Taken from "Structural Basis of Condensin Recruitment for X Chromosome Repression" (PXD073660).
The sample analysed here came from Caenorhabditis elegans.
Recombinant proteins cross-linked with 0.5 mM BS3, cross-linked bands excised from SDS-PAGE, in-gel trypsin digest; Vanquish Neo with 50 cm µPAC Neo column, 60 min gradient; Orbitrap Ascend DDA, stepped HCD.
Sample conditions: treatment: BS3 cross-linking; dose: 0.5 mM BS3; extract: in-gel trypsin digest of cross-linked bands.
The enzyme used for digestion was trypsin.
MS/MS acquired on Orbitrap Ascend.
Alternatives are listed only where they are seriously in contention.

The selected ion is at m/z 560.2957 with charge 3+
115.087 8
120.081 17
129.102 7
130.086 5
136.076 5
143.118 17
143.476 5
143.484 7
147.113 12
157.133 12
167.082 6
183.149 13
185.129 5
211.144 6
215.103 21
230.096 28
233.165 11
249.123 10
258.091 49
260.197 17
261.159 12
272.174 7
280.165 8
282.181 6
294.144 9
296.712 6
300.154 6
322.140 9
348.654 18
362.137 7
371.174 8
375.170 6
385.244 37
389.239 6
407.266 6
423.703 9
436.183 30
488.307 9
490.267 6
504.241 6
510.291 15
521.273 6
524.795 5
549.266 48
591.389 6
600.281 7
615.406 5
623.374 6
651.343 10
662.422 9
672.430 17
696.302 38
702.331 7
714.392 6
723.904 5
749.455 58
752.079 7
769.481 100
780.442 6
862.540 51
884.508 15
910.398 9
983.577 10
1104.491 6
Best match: (+57.02)-TYNIM(+15.99)VDPIAVEIK
Confidence: 70%
Runners-up: other, 30%
Observed mass: 1677.865 Da
Interpreted peaks: 147.11 -> y1 +K, 260.20 -> y2 +I, 389.24 -> y3 +E, 488.31 -> y4 +V, 672.43 -> y6 +IA, 769.48 -> y7 +P, 385.24 -> y7(2+), 884.51 -> y8 +D, 983.58 -> y9 +V, 322.14 -> b2 +(+57.02)-TY, 436.18 -> b3 +N, 549.27 -> b4 +I, 696.30 -> b5 +M(+15.99), 910.40 -> b7 +VD, 129.10 -> y1-18, 130.09 -> y1-17, 294.14 -> a2, 521.27 -> a4, 157.13 -> int. IA-28, 183.15 -> int. PI-28, 185.13 -> int. IA, 211.14 -> int. PI, 215.10 -> int. VD, 282.18 -> int. PIA, 300.15 -> int. AVE, 362.14 -> int. M(+15.99)VD, 375.17 -> int. NIM(+15.99), 510.29 -> int. PIAVE, 623.37 -> int. PIAVEI, 136.08 -> immonium Y